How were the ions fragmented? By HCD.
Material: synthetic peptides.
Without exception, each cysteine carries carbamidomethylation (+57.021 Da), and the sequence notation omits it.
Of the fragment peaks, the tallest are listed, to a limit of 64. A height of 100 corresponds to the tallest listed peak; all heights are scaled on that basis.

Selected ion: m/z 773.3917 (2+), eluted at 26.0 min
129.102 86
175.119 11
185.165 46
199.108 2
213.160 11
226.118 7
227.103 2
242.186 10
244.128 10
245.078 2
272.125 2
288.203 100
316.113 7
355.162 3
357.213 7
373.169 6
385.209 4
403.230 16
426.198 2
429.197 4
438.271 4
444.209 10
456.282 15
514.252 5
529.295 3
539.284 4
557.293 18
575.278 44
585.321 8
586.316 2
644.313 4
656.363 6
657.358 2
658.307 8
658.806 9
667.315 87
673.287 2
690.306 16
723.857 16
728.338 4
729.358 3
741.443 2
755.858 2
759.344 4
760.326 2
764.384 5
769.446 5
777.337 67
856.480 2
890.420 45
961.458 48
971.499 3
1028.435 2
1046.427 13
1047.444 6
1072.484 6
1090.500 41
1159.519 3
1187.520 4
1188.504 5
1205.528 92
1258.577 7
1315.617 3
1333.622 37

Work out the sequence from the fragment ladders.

The neutral mass of the precursor (m/z 773.3917, 2+) is 1544.769 Da.

y-ion series, C-terminus onward, starting at 19.018 (water plus a proton):
y1 175.119: +156.101 = R
y2 288.203: +113.084 = L/I
y3 403.230: +115.027 = D
y5 575.278: +172.048 = a gap that may be D + G (this step gives no order)
y6 690.306: +115.028 = D
y7 777.337: +87.031 = S
y8 890.420: +113.083 = L/I
y9 961.458: +71.038 = A
y10 1090.500: +129.042 = E
y11 1205.528: +115.028 = D
y12 1333.622: +128.094 = K
Gap from the last y ion to MH+: 212.15 = a gap that may be L/I + V (this step gives no order)

Reading the b ions from the N-terminus, with a proton (1.007) as the start:
b2 213.160: +212.153 = a gap that may be L/I + V (this step gives no order)
b4 456.282: +243.122 = a gap that may be D + K, or R + S (this step gives no order)
b5 585.321: +129.039 = E
b6 656.363: +71.042 = A
b7 769.446: +113.083 = L/I
b8 856.480: +87.034 = S
b9 971.499: +115.019 = D
b? 1258.577: +287.078 = a gap (residues unknown)
(MH+ - H2O) less the final b ion: 269.19 = a gap that may be L/I + R (this step gives no order)

Putting the steps together: (212.153 Da)KDEALSD(172.048 Da)DLR. This is not a full sequence. I and L are not distinguished.

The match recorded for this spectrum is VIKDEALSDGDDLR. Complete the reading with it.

VI accounts for the 212.153 gap (calc. 212.152).
GD accounts for the 172.048 gap (calc. 172.048).
Total: 1544.768 Da calculated, 1544.769 Da from the precursor.

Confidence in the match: 99%
Assigned peaks: [(288.203, "y2"), (1205.528, "y11"), (667.315, "y12²⁺"), (777.337, "y7"), (961.458, "y9"), (185.165, "a2"), (890.420, "y8"), (575.278, "y5"), (1090.500, "y10"), (1333.622, "y12"), (723.857, "y13²⁺"), (690.306, "y6"), (403.230, "y3"), (456.282, "b4"), (175.119, "y1"), (213.160, "b2"), (444.209, "int. KDEA"), (244.128, "int. KD"), (242.186, "int. IK"), (658.806, "y12-NH3²⁺"), (585.321, "b5"), (658.307, "y12-H2O²⁺"), (316.113, "int. DEA"), (357.213, "int. IKD"), (1258.577, "b12"), (373.169, "int. KDE"), (1072.484, "y10-H2O"), (656.363, "b6"), (764.384, "parent-H2O²⁺"), (769.446, "b7"), (1188.504, "y11-NH3"), (1187.520, "y11-H2O"), (429.197, "int. DEAL"), (438.271, "b4-H2O"), (355.162, "int. KDE-H2O"), (971.499, "b9"), (1315.617, "y12-H2O"), (856.480, "b8"), (245.078, "int. DE")]